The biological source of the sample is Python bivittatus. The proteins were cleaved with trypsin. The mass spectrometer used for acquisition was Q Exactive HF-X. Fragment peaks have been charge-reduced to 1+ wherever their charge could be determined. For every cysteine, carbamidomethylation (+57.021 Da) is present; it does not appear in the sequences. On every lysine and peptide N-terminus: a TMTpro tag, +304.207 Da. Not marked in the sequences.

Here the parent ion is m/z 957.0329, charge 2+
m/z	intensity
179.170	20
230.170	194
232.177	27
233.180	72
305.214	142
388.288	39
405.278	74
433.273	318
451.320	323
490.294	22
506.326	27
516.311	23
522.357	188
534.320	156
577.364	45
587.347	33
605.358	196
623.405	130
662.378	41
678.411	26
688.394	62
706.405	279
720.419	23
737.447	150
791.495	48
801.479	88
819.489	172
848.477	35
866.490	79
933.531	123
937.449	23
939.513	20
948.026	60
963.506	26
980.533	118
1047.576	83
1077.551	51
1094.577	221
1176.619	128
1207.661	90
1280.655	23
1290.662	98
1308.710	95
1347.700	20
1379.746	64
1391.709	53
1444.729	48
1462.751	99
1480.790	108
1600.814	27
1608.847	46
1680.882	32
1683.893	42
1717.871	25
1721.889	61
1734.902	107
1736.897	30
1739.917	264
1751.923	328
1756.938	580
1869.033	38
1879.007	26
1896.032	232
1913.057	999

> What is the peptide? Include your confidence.
* QTATINNENTAK (confidence 0.99)

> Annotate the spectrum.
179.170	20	unassigned
230.170	194	unassigned
232.177	27	unassigned
233.180	72	unassigned
305.214	142	cleaved tag
388.288	39	unassigned
405.278	74	a1
433.273	318	b1
451.320	323	y1
490.294	22	unassigned
506.326	27	a2
516.311	23	b2-H2O
522.357	188	y2
534.320	156	b2
577.364	45	a3
587.347	33	b3-H2O
605.358	196	b3
623.405	130	y3
662.378	41	unassigned
678.411	26	a4
688.394	62	b4-H2O
706.405	279	b4
720.419	23	y4-NH3
737.447	150	y4
791.495	48	a5
801.479	88	b5-H2O
819.489	172	b5
848.477	35	y5-H2O
866.490	79	y5
933.531	123	b6
937.449	23	unassigned
939.513	20	unassigned
948.026	60	precursor-H2O^2
963.506	26	y6-NH3
980.533	118	y6
1047.576	83	b7
1077.551	51	y7-NH3
1094.577	221	y7
1176.619	128	b8
1207.661	90	y8
1280.655	23	unassigned
1290.662	98	b9
1308.710	95	y9
1347.700	20	unassigned
1379.746	64	y10
1391.709	53	b10
1444.729	48	b11-H2O
1462.751	99	b11
1480.790	108	y11
1600.814	27	unassigned
1608.847	46	unassigned
1680.882	32	unassigned
1683.893	42	unassigned
1717.871	25	unassigned
1721.889	61	unassigned
1734.902	107	unassigned
1736.897	30	unassigned
1739.917	264	unassigned
1751.923	328	unassigned
1756.938	580	unassigned
1869.033	38	unassigned
1879.007	26	unassigned
1896.032	232	unassigned
1913.057	999	precursor

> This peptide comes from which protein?
Laminin subunit alpha-4 (LAMA4, A0A9F2R0Q6), residues 503 to 514.

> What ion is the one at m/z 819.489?
At m/z 819.489: b5, corresponding to the first 5 residues (QTATI), charge 1+.